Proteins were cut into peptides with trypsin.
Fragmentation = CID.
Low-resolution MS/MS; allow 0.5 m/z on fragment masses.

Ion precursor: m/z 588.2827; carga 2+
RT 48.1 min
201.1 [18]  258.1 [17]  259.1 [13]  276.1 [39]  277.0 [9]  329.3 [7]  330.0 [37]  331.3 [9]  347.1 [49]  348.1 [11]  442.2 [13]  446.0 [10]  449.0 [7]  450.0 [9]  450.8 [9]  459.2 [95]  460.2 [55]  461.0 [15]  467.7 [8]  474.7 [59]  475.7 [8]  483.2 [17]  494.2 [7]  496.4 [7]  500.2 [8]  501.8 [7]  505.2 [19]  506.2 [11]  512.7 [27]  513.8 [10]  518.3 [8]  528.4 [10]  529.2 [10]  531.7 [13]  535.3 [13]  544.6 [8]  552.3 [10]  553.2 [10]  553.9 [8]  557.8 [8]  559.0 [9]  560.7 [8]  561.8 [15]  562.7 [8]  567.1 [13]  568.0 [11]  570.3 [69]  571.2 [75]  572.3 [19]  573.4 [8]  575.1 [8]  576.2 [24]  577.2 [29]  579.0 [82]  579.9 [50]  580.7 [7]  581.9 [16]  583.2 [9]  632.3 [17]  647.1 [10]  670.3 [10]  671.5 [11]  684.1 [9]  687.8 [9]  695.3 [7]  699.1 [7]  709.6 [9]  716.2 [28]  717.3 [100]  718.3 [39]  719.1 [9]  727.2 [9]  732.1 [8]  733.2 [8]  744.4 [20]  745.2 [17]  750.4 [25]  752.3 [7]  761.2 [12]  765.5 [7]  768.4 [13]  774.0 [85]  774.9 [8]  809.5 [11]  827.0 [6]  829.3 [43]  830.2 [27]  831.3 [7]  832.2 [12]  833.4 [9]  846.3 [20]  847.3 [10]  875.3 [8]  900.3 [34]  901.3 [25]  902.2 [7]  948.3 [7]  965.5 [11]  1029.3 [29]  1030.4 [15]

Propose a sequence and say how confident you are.
[-17.0265]-QFAEEQLAEK
Chance of being right: 99%
Not ruled out: none found

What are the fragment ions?
y2-H2O at 258.1; y2 at 276.1; b3 at 330.0; y3 at 347.1; y4-H2O or b4-NH3 at 442.2; y8++ or b4 at 459.2; precursor-H2O++ at 579.0; b6-NH3 at 699.1; b6 at 716.2; y6 at 717.3; y6 isotope at 718.3; b7 at 829.3; b7 isotope at 830.2; y7 at 846.3; y7 isotope at 847.3; b8 at 900.3; b8 isotope at 901.3; b9 at 1029.3; b9 isotope at 1030.4

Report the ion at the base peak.
Identity of m/z 717.3: y6 - the last 6 residues (EQLAEK), charge 1+.